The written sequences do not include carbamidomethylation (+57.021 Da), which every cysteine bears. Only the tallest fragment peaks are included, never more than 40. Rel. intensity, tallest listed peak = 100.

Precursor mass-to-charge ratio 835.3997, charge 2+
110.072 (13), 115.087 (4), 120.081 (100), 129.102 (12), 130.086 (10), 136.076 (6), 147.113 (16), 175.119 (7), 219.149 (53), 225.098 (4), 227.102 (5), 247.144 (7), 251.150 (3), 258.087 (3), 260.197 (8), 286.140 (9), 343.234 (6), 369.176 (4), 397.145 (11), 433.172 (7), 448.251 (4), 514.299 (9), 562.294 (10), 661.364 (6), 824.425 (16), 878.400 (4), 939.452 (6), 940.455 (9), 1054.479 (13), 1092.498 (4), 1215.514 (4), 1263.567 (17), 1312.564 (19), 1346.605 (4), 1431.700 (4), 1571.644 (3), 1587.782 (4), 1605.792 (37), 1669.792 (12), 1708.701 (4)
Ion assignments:
147.113: y1 +K
260.197: y2 +L
514.299: b4
1263.567: b10
129.102: y1-H2O
130.086: y1-NH3
343.234: y3-CH4SO
1092.498: y9-CH4SO
227.102: b2-H2O
1346.605: b11-CH4SO
1669.792: parent
120.081: imm F
ID: (+42.01)-TTIRPFTCEDM(+15.99)LK [probable, 90%]
Modifications: acetylation on the N-terminus and oxidation on M11 | Molecular formula: C71H116N18O24S2 | Calculated mass: 1668.7851 Da | Precursor mass error: -0.2 ppm | Backbone bonds with an ion: 4 of 12 | Species: Spodoptera frugiperda | Measured neutral mass: 1668.785 Da

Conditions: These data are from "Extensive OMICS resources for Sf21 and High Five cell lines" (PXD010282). Organisms in this study: Spodoptera frugiperda and Trichoplusia ni. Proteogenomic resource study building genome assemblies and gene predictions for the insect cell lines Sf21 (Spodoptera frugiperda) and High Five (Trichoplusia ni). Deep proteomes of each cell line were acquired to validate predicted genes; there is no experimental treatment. Conditions of this sample: strain: Sf21; material: cells; extract: tryptic peptides, high pH reversed-phase prefractionated; method: MaxQuant Andromeda peak list, HCD FTMS. Digestion protease: trypsin. Multiply charged fragments may be listed at their singly charged m/z, since the data were charge-deconvoluted.